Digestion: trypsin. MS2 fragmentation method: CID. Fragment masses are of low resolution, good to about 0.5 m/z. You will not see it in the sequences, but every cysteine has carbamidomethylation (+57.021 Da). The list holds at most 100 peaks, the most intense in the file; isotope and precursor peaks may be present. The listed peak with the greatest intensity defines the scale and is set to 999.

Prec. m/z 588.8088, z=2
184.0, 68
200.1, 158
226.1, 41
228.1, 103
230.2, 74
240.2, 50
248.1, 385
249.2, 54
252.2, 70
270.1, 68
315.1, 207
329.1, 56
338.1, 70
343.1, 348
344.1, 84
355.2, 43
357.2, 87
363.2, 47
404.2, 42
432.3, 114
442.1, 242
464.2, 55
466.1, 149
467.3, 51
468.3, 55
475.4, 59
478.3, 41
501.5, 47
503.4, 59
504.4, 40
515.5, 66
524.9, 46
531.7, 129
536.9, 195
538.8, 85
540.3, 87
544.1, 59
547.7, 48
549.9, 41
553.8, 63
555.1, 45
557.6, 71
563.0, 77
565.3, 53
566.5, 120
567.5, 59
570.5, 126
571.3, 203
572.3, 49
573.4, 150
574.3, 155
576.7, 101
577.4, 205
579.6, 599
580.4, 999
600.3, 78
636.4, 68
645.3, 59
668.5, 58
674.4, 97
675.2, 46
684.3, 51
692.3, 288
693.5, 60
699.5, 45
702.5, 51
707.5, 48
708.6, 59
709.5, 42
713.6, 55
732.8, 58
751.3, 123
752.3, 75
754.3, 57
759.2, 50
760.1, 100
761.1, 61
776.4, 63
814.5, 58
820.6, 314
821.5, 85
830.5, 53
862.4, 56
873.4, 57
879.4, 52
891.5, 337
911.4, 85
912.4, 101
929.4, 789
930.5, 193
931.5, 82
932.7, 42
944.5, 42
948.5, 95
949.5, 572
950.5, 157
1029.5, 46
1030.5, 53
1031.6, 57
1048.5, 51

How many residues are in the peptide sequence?
A total of 10 residues.

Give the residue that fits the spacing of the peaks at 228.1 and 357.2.
A difference of 129.1 is observed; it matches glutamate (E), residue mass 129.0.

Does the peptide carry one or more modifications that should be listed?
No, none.

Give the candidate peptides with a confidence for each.
NIEKDLTDTK (99%)

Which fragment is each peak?
a2 (200.1) | b2 (228.1) | y2-H2O (230.2) | y2 (248.1) | a3 (329.1) | b3 (357.2) | y3 (363.2) | y4 (464.2) | b4-NH3 (468.3) | y5 (577.4) | parent-H2O++ (579.6) | b5 (600.3) | y6-H2O (674.4) | y6-H2O isotope (675.2) | y6 (692.3) | y6 isotope (693.5) | b7 (814.5) | y7 (820.6) | y7 isotope (821.5) | b8-H2O (911.4) | b8-NH3 (912.4) | b8 (929.4) | b8 isotope (930.5) | y8 (949.5) | y8 isotope (950.5) | b9 (1030.5)

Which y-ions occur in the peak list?
y2, y3, y4, y5, y6, y7 and y8.

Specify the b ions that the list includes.
b2, b3, b5, b7, b8 and b9.

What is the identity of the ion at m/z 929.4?
The peak at m/z 929.4 is the ion b8, which here means the first 8 residues (NIEKDLTD), charge 1+.

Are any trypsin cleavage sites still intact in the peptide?
1; cleavage was missed after K4.